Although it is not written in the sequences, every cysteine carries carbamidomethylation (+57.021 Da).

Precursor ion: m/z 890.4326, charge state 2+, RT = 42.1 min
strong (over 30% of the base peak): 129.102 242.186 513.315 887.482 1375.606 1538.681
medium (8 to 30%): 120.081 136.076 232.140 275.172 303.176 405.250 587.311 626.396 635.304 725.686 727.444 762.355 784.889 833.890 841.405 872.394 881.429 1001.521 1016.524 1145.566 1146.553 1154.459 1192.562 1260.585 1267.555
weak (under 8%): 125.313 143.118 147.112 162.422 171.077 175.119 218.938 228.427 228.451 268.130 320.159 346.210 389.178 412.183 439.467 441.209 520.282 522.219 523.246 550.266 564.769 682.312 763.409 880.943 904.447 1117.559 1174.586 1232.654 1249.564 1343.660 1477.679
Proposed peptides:
* LKYDDEECTLPIAGR	almost certain
Modified residues: only the fixed ones; Molecular formula: C76H122N20O27S; Error: -0.1 ppm; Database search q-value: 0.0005; Protein: Fibrillin-1 (Fbn1, A6HPX0); Position in protein: 961-975; Taxon: Rattus norvegicus; Observed mass: 1778.851 Da; Peptide ends: one end was not made by the enzyme; Order not shown by the fragments: P11-I12
Annotation:
imm Y: 136.076
y1: 175.119
y2: 232.140
b2: 242.186
y3: 303.176
b3: 405.250
y5: 513.315
b4: 520.282
int(KYDD): 522.219
y10-NH3++: 564.769
y6: 626.396
b5: 635.304
y7: 727.444
y14++: 833.890
precursor-H2O++: 881.429
y8: 887.482
y9: 1016.524
y10: 1145.566
b9: 1154.459
b10-H2O: 1249.564
y11: 1260.585
b10: 1267.555
y12: 1375.606
b12: 1477.679
y13: 1538.681

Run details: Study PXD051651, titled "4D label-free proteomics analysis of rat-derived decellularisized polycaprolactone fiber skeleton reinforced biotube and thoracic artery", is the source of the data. The specimen is from Rattus norvegicus. The sample: material: decellularized polycaprolactone fiber reinforced biotube. Digestion of the proteins employed trypsin. Instrument and fragmentation method: Orbitrap Fusion, HCD.